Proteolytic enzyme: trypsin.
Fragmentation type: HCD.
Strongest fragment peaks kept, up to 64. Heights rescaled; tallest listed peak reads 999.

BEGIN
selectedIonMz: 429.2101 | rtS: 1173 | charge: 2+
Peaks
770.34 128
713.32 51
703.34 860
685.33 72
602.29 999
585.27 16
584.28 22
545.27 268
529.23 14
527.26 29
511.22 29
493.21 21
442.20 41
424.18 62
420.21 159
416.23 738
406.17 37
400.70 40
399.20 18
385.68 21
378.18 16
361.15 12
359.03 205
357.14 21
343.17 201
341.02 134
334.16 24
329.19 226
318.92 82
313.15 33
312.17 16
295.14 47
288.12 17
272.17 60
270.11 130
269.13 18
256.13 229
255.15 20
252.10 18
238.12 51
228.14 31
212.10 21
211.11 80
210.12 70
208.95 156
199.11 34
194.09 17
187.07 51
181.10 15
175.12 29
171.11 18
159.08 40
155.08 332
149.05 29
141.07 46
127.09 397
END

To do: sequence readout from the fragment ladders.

The neutral mass calculated from the precursor m/z 429.2101 and charge 2+ is 856.406 Da.

For the y series, read from the C-terminus and start from water plus a proton (19.018):
y1 175.12: +156.10 = R
y2 272.17: +97.05 = P
y3 329.19: +57.02 = G
y4 416.23: +87.04 = S
y5 545.27: +129.04 = E
y6 602.29: +57.02 = G
y7 703.34: +101.05 = T
Taking the last y ion from MH+ leaves 154.07 = possibly G + P

We read the b series from the N-terminus, starting from a proton (1.007):
b2 155.08: +154.07 = possibly G + P
b3 256.13: +101.05 = T
b4 313.15: +57.02 = G
b5 442.20: +129.05 = E
b6 529.23: +87.03 = S
From the last b ion to the whole peptide (MH+, less water): 310.17 = a gap, left open

What the steps support is (154.07 Da)TGESGPR; they leave the rest open.

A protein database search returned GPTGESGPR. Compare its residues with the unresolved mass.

Gap 154.07 -> GP (154.074)
Peptide mass: 856.404 Da (calculated).

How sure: secure, 99%
Peaks accounted for: {"127.09": "a2", "141.07": "int(TG-H2O)", "155.08": "b2", "159.08": "int(TG)", "171.11": "int(PT-CO)", "175.12": "y1", "181.10": "int(PT-H2O)", "187.07": "int(GE)", "199.11": "int(PT)", "228.14": "a3", "238.12": "b3-H2O", "255.15": "y2-NH3", "256.13": "b3", "270.11": "int(TGE-H2O)", "272.17": "y2", "288.12": "int(TGE)", "295.14": "b4-H2O", "312.17": "y3-NH3", "313.15": "b4", "329.19": "y3", "343.17": "y7-H2O 2+", "399.20": "y4-NH3", "400.70": "y8 2+", "416.23": "y4", "420.21": "precursor-H2O 2+", "424.18": "b5-H2O", "442.20": "b5", "511.22": "b6-H2O", "527.26": "y5-H2O", "529.23": "b6", "545.27": "y5", "584.28": "y6-H2O", "585.27": "y6-NH3", "602.29": "y6", "685.33": "y7-H2O", "703.34": "y7"}